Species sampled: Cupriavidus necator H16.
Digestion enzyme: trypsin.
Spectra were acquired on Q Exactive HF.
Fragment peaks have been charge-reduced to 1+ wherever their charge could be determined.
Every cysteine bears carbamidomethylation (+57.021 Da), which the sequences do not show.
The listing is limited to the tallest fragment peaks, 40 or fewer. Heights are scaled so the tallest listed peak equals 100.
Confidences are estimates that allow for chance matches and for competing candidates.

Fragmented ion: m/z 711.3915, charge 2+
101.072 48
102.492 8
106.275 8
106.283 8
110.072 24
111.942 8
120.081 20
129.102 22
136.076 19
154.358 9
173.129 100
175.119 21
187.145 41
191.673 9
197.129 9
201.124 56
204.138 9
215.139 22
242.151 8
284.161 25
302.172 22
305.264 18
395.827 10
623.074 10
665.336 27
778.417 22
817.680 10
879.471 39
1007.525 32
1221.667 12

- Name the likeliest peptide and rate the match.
  1. TVTLQTLAQGFSR: very strong, 99%

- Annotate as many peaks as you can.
  101.07  imm. Q
120.08  imm. F
173.13  a2
175.12  y1
187.15  internal-TL-28
197.13  internal-TL-18
201.12  b2
215.14  internal-TL
242.15  internal-LQ
284.16  b3-18
302.17  b3
665.34  y6
778.42  y7
879.47  y8
1007.53  y9
1221.67  y11

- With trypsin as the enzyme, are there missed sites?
  Missed cleavages: none.

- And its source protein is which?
  DUF853 domain-containing protein (H16_A0917, Q0KD58), residues 37 to 49.